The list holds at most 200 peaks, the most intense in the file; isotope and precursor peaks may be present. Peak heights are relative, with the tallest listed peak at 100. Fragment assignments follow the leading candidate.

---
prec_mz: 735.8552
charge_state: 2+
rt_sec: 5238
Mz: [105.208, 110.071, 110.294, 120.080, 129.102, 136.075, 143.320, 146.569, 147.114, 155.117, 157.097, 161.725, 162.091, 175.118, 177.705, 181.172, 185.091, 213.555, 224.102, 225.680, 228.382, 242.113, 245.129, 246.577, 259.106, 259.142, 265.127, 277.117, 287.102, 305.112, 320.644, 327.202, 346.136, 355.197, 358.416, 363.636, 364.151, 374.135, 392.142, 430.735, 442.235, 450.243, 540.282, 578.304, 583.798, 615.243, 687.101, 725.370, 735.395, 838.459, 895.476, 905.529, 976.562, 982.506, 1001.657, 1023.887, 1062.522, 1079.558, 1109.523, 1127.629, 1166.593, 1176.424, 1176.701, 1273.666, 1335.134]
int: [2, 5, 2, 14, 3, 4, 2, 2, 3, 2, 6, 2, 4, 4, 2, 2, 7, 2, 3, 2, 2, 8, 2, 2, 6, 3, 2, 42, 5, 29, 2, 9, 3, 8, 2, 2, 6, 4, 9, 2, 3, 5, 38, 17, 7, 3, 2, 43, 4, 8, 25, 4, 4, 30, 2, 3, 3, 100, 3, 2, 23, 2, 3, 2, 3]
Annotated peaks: 175.118 (y(1) +R) | 450.243 (y(3) +FQ) | 578.304 (y(5) +GA) | 725.370 (y(6) +F) | 838.459 (y(7) +I) | 895.476 (y(8) +G) | 982.506 (y(9) +S) | 1079.558 (y(10) +P) | 540.282 (y(10)++) | 1166.593 (y(11) +S) | 583.798 (y(11)++) | 305.112 (b(2) +(ac)-DF) | 392.142 (b(3) +S) | 1062.522 (y(10)-NH3) | 287.102 (b(2)-H2O) | 374.135 (b(3)-H2O) | 615.243 (b(6)-H2O) | 277.117 (a(2)) | 364.151 (a(3)) | 157.097 (int(SP-CO)) | 185.091 (int(SP)) | 224.102 (int(PSG-H2O)) | 242.113 (int(PSG)) | 355.197 (int(PSGI)) | 120.080 (F immonium)
Candidate: (ac)-DFSPSGIFGAFQR
How sure: confident, 99%
Lower-ranked matches: -
Precursor error: +1.3 ppm
Share of listed intensity explained: 80%
Order taken from the database: D1-F2, G9-A10, F11-Q12

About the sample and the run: Material from Homo sapiens was analysed. Peptides were generated by digestion with trypsin. Fragmentation was done with HCD.